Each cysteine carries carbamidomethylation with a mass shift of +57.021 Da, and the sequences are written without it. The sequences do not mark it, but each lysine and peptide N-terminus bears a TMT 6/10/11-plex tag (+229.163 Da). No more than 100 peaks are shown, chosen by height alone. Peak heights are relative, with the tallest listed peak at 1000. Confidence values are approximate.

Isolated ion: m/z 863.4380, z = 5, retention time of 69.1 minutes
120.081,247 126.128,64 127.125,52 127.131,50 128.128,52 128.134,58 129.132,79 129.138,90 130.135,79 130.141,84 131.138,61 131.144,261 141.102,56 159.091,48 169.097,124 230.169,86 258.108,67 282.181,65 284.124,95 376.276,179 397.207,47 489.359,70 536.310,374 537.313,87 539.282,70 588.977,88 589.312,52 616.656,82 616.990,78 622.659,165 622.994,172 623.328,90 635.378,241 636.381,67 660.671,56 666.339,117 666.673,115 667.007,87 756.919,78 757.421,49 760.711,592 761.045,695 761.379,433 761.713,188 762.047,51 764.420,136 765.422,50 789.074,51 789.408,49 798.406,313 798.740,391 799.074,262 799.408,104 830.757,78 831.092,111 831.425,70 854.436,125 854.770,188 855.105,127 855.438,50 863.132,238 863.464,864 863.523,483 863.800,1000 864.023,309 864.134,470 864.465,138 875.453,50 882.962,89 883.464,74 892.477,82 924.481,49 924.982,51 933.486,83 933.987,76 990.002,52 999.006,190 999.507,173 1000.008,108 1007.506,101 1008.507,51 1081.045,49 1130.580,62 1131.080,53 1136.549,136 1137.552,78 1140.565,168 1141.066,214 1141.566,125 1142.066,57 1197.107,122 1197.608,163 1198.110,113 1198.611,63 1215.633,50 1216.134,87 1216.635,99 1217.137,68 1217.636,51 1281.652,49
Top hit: KAHCLSEVEHDTMPADLPAIAADFVEDQEVCK
Assignment confidence: firm
Modified residues: only the fixed ones
Formula: C178[13C]12H301N44[15N]3O60S3
Precursor mass error: +2.6 ppm
Explained intensity: 69%
Cleavages seen: 15 of 31
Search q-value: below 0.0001
Observed mass: 4312.154 Da
Residues the ladder does not order: K1-E9, H10-D11, P14-D16, I20-V25
Marked peaks: 376.276 -> y1, 536.310 -> y2, 635.378 -> y3, 764.420 -> y4, 892.477 -> y5, 1007.506 -> y6, 1136.549 -> y7, 756.919 -> b9++, 882.962 -> b11++, 588.977 -> b11+++, 933.486 -> b12++, 622.659 -> b12+++, 999.006 -> b13++, 666.339 -> b13+++, 1140.565 -> b16++, 760.711 -> b16+++, 1197.107 -> b17++, 798.406 -> b17+++, 830.757 -> b18+++, 854.436 -> b19+++, 875.453 -> y5-NH3, 924.481 -> b12-H2O++, 990.002 -> b13-H2O++, 141.102 -> internal-PA-CO, 169.097 -> internal-PA, 258.108 -> internal-QE, 282.181 -> internal-LPA, 284.124 -> internal-PAD, 397.207 -> internal-PADL, 539.282 -> internal-PAIAAD, 120.081 -> immonium F, 230.169 -> whole tag, 126.128 -> tag reporter, 127.125 -> tag reporter, 127.131 -> tag reporter, 128.128 -> tag reporter, 128.134 -> tag reporter, 129.132 -> tag reporter, 129.138 -> tag reporter, 130.135 -> tag reporter, 130.141 -> tag reporter, 131.138 -> tag reporter, 131.144 -> tag reporter, 537.313 -> y2 iso1, 589.312 -> b11+++ iso1, 622.994 -> b12+++ iso1, 623.328 -> b12+++ iso2, 636.381 -> y3 iso1, 666.673 -> b13+++ iso1, 667.007 -> b13+++ iso2, 757.421 -> b9++ iso1, 761.045 -> b16+++ iso1, 761.379 -> b16+++ iso2, 761.713 -> b16+++ iso3, 765.422 -> y4 iso1, 798.740 -> b17+++ iso1, 799.074 -> b17+++ iso2, 799.408 -> b17+++ iso3, 831.092 -> b18+++ iso1, 831.425 -> b18+++ iso2, 854.770 -> b19+++ iso1, 855.105 -> b19+++ iso2, 855.438 -> b19+++ iso3, 883.464 -> b11++ iso1, 924.982 -> b12-H2O++ iso1, 933.987 -> b12++ iso1, 999.507 -> b13++ iso1, 1000.008 -> b13++ iso2, 1008.507 -> y6 iso1, 1137.552 -> y7 iso1, 1141.066 -> b16++ iso1, 1141.566 -> b16++ iso2, 1142.066 -> b16++ iso3, 1197.608 -> b17++ iso1, 1198.110 -> b17++ iso2, 1198.611 -> b17++ iso3

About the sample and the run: The biological source of the sample is Mus musculus. The sample: strain: C57BL/6N; sex: male and female mixed in TMT set. Proteolysis was carried out with trypsin. The instrument was Orbitrap Exploris 240, and the fragmentation method was HCD.